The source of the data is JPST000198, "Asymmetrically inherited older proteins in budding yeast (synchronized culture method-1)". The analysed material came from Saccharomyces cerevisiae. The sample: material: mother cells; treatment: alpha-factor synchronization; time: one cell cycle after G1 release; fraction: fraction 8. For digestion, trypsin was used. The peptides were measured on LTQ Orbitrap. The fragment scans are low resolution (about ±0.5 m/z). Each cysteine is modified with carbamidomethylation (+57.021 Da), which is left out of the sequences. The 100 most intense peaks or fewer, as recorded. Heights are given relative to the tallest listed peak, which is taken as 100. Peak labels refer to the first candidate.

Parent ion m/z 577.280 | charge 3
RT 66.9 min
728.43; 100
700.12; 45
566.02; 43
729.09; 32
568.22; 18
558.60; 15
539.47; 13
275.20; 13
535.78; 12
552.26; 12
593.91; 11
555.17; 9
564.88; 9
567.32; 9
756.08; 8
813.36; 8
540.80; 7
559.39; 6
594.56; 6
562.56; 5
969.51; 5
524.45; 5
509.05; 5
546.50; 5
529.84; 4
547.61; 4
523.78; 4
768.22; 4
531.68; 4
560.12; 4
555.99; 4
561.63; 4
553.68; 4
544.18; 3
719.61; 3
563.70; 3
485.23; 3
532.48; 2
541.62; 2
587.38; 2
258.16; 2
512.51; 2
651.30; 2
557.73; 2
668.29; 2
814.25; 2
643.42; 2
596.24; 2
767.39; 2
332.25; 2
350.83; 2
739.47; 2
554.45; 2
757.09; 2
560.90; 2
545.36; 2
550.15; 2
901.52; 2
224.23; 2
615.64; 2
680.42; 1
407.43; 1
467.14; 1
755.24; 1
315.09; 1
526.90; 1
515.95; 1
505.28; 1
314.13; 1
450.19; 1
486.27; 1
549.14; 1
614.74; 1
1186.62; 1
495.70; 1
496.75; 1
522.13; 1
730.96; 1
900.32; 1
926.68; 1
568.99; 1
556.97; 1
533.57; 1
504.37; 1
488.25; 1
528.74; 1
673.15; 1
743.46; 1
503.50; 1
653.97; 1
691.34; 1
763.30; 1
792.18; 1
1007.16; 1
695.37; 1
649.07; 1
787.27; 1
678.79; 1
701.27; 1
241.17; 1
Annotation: y5 587.38; y7 813.36; y10^2 593.91; y11^2 651.30; y13^2 728.43; y14^3 539.47; b2 275.20; b5 544.18; y6 or y12^2 700.12; b5 13C 545.36; y7 13C 814.25
Plausible peptides:
1. NCGPDPYIIIHESSK (99%)
Intensity explained: 37%
Bonds covered: 6 of 14
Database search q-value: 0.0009
Source protein: Minichromosome maintenance protein 5 (MCM5, P29496)
Precursor neutral mass: 1728.818 Da
Residues the ladder does not order: G3-P4, P6-I8, H11-K15